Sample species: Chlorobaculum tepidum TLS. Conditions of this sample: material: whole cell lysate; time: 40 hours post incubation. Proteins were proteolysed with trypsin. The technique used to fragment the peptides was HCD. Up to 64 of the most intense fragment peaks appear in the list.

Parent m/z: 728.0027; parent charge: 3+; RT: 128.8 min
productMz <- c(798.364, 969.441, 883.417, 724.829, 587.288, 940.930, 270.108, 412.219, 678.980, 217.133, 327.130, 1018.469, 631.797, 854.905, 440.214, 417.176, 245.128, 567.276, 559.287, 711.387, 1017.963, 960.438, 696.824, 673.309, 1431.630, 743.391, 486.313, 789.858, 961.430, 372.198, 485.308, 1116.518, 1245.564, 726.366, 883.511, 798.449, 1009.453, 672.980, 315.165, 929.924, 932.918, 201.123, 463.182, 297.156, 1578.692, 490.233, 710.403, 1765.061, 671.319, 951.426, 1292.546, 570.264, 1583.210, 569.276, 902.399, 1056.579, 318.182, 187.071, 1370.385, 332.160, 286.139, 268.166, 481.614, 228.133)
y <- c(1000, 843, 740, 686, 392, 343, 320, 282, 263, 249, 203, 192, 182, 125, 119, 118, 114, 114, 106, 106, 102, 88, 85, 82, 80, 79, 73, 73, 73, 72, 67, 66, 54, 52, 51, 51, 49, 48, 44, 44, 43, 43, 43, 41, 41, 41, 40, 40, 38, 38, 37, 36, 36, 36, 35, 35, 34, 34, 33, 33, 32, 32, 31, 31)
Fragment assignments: y5 490.233, y7 +RP 743.391, y7 2+ 372.198, y10 2+ +FNE 567.276, y11 2+ +E 631.797, y13 2+ +GE 724.829, y15 2+ +LF 854.905, y16 2+ +G 883.417, y17 2+ +D 940.930, y18 2+ +G 969.441, y19 2+ +P 1017.963, y19 3+ 678.980, b2 +FP 245.128, b4 +GD 417.176, b6 +GL 587.288, b14 2+ 798.364, y6-NH3 570.264, y7-NH3 726.366, y10-NH3 1116.518, y11-NH3 1245.564, y13-NH3 1431.630, y18-H2O 2+ 960.438, y19-NH3 2+ 1009.453, b6-H2O 569.276, b9-H2O 902.399, b14-NH3 1578.692, a2 217.133, a6 559.287, internal GE 187.071, internal PGD 270.108, internal DGL 286.139, internal GLF 318.182, internal PGDG 327.130, internal PGDGL 440.214, internal FGEE 463.182, y19 2+ iso1 1018.469
Proposed sequence: FPGDGLFGEEFNERPSGNGR [0.99]
Chemical formula: C95H136N28O32
Precursor error: -0.6 ppm
Share of listed intensity explained: 81%
Cleavages seen: 12 of 19
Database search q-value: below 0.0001
Source protein: Histidinol-phosphatase (imp, Q8KCJ1)
Protein's organism: Chlorobaculum tepidum
Observed mass: 2180.986 Da
Order taken from the database: G8-E9, F11-E13, S16-R20